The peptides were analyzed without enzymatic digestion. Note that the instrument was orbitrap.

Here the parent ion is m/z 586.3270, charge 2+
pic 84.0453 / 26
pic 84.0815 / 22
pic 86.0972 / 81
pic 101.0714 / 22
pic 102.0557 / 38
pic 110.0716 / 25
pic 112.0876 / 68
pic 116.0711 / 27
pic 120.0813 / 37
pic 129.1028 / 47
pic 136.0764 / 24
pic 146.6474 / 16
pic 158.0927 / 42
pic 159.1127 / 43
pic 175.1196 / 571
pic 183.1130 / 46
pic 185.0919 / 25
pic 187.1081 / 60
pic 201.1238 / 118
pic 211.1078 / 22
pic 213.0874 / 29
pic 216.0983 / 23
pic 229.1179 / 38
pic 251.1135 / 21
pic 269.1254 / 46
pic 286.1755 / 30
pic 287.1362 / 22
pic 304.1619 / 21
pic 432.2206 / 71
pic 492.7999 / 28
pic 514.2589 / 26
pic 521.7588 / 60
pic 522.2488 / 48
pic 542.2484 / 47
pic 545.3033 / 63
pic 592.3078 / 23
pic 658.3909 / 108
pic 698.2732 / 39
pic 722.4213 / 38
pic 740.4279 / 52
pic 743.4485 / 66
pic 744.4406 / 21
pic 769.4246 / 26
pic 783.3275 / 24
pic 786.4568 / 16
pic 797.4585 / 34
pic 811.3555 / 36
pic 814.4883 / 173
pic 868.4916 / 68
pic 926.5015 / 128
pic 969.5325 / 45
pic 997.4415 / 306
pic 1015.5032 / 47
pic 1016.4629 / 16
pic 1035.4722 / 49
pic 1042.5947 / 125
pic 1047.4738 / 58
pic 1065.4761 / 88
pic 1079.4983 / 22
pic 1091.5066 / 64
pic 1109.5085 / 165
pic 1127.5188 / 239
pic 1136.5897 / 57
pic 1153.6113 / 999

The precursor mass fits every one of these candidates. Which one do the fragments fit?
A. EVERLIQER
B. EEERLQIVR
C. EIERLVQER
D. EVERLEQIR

The answer is A. How many b and y ions does each candidate match? 11 for A, 2 for B, 6 for C and 7 for D.

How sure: high
Peak labels: 175.1196 (y1), 814.4883 (y6), 926.5015 (y7-NH3), 1042.5947 (y8), 201.1238 (a2), 658.3909 (y5), 86.0972 (immonium L/I), 432.2206 (y3), 868.4916 (b7), 112.0876 (immonium R-NH3), 545.3033 (y4), 740.4279 (b6), 158.0927 (y1-NH3), 229.1179 (b2), 722.4213 (b6-H2O), 102.0557 (a1), 797.4585 (y6-NH3), 84.0453 (immonium E-H2O), 514.2589 (b4), 211.1078 (b2-H2O), 287.1362 (y2-NH3), 101.0714 (immonium Q), 304.1619 (y2)